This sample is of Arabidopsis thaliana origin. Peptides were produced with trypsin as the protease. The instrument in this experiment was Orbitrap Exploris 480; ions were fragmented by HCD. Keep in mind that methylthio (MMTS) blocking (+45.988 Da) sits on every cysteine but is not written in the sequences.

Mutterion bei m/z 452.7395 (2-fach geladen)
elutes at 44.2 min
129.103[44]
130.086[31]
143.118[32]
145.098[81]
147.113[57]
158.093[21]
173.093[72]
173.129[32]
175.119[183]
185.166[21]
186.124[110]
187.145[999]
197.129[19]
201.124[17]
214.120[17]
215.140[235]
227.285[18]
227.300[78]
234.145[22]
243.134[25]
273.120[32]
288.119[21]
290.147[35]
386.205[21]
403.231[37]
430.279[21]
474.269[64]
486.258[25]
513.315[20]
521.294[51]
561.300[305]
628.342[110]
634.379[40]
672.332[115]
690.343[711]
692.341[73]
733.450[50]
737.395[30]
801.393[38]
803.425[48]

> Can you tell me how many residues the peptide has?
A total of 8 residues.

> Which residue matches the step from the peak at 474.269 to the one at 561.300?
Between the peaks lies a gap of 87.031, matching serine (S), for which the residue mass is 87.032.

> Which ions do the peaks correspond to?
mz,ion
175.119,y1+
290.147,y2+
403.231,y3+
474.269,y4+
561.300,y5+
690.343,y6+
803.425,y7+
215.140,b2+
158.093,y1-NH3+
273.120,y2-NH3+
386.205,y3-NH3+
672.332,y6-H2O+
197.129,b2-H2O+
187.145,a2+
243.134,LE internal
288.119,ESA internal

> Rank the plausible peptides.
TLESAIDR
Assignment confidence: confident, 99%